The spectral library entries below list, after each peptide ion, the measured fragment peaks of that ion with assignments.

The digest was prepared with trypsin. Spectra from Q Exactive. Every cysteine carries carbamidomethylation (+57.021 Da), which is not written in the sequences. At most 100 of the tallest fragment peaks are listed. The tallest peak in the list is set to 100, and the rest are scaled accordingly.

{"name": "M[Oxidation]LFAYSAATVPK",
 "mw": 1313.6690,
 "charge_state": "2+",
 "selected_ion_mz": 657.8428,
 "moz": [1054.5516,907.4848,836.4469,793.3835,694.3162,673.3854,646.3175,586.3555,575.2822,548.2897,412.2175,408.1930,344.1950,343.2317,316.1628,261.1253,244.1643,233.1306,226.1534,201.1225,197.1277,175.1184,169.1327,147.1120],
 "height": [30,27,23,2,4,14,7,2,4,4,2,48,16,4,2,45,53,100,4,2,11,12,33,4],
 "ion": ["y10","y9","y8","","","y7","","y6","","","","b3","b3-64","y3","","b2","y2","a2","y2-18","internal TV","b2-64","","","y1"]}
How sure: 0.99